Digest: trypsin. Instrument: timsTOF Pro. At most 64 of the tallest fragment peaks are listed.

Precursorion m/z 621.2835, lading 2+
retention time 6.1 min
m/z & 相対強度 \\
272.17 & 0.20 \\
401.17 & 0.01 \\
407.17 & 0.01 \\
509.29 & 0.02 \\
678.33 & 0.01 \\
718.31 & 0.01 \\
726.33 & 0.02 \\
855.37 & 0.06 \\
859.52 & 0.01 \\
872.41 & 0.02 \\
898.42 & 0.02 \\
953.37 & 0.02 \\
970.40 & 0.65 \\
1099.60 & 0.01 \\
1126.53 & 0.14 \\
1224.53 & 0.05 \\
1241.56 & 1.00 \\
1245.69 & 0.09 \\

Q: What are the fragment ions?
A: 272.17 y_2+ +PR; 678.33 y_6+; 1126.53 y_9+ +ERY; 401.17 b_3+ +DER; 718.31 b_6+ +YPG; 855.37 b_7+ +H; 970.40 b_8+ +D; 953.37 b_8-NH3+; 1241.56 p+; 407.17 internal-PGHD

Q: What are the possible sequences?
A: DERYPGHDPR
Certainty: confident, 99%
Other possibilities: none

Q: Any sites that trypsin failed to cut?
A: 1, located after R3.

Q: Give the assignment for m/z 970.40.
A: m/z 970.40 corresponds to b_8+, i.e. the first 8 residues (DERYPGHD), charge 1+.

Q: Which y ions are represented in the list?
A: y2, y6 and y9.

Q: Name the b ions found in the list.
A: b3, b6, b7 and b8.